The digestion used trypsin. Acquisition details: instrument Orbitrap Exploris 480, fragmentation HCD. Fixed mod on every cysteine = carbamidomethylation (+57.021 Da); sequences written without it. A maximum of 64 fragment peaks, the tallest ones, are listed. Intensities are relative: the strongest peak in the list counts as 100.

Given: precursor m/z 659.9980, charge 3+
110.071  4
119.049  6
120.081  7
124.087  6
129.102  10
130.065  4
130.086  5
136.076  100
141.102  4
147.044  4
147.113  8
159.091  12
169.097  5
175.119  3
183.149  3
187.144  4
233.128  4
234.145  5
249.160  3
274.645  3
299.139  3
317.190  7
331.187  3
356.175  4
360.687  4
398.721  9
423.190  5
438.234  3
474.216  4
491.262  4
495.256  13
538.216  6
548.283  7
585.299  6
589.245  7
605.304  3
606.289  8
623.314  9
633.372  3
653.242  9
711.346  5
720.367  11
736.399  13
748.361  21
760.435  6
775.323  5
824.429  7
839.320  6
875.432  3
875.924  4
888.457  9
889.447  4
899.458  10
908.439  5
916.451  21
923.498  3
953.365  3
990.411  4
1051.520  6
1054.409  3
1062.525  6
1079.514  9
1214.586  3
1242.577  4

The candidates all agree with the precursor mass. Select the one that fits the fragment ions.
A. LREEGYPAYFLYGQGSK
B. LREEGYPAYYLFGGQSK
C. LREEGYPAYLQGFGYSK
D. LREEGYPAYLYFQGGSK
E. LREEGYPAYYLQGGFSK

Which one? E, LREEGYPAYYLQGGFSK.

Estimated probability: 90%
Annotated peaks:
  136.076 imm. Y
  748.361 b6
  916.451 b8
  495.256 y5
  736.399 y7
  720.367 a6
  129.102 y1-H2O
  899.458 y8
  1079.514 b9
  888.457 a8
  623.314 y6
  606.289 y6-NH3
  147.113 y1
  120.081 imm. F
  1051.520 a9
  1062.525 y9
  585.299 b5
  234.145 y2
  169.097 int(PA)
  130.086 y1-NH3
  1242.577 b10
  141.102 int(PA-CO)
  605.304 y6-H2O
  1214.586 a10
  438.234 y4
Probably mixed in: YPIEHGIITNWDDM[Oxidation]EK [z=3] - y3 423.190, y4 538.216, y5 653.242, y6 839.320, b8 923.498, y7 953.365, y8 1054.409